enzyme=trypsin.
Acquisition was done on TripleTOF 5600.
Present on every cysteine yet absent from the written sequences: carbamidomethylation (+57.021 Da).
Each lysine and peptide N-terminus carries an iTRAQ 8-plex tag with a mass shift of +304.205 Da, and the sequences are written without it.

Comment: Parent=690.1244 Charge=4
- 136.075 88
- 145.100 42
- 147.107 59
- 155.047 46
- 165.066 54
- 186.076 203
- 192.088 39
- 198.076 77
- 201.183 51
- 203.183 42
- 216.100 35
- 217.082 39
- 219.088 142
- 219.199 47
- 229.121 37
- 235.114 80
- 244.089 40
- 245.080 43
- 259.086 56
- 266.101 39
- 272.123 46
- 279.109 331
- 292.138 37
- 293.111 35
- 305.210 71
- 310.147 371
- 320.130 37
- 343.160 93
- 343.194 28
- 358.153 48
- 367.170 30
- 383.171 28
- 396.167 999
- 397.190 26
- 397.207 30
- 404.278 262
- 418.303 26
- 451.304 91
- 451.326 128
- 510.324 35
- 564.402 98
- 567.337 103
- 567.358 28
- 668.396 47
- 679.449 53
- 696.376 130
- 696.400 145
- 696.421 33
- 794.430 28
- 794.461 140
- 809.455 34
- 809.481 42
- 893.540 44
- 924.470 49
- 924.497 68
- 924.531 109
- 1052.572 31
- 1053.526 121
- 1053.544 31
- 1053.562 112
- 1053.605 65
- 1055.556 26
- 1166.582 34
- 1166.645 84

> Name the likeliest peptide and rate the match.
  VYEIDELVGDAVVSAVN[Deamidated]DIK [strong]

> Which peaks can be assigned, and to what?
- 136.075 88 Imm-Y
- 145.100 42 none
- 147.107 59 none
- 155.047 46 none
- 165.066 54 none
- 186.076 203 none
- 192.088 39 none
- 198.076 77 none
- 201.183 51 none
- 203.183 42 none
- 216.100 35 none
- 217.082 39 none
- 219.088 142 none
- 219.199 47 none
- 229.121 37 none
- 235.114 80 none
- 244.089 40 none
- 245.080 43 none
- 259.086 56 none
- 266.101 39 none
- 272.123 46 internal VGD
- 279.109 331 none
- 292.138 37 none
- 293.111 35 none
- 305.210 71 none
- 310.147 371 none
- 320.130 37 none
- 343.160 93 internal VGDA
- 343.194 28 none
- 358.153 48 none
- 367.170 30 none
- 383.171 28 none
- 396.167 999 none
- 397.190 26 none
- 397.207 30 none
- 404.278 262 b1
- 418.303 26 none
- 451.304 91 none
- 451.326 128 y1
- 510.324 35 none
- 564.402 98 y2
- 567.337 103 b2
- 567.358 28 none
- 668.396 47 a3
- 679.449 53 none
- 696.376 130 b3
- 696.400 145 none
- 696.421 33 none
- 794.430 28 none
- 794.461 140 y4
- 809.455 34 none
- 809.481 42 b4
- 893.540 44 y5
- 924.470 49 none
- 924.497 68 b5
- 924.531 109 none
- 1052.572 31 none
- 1053.526 121 none
- 1053.544 31 b6
- 1053.562 112 none
- 1053.605 65 none
- 1055.556 26 none
- 1166.582 34 none
- 1166.645 84 b7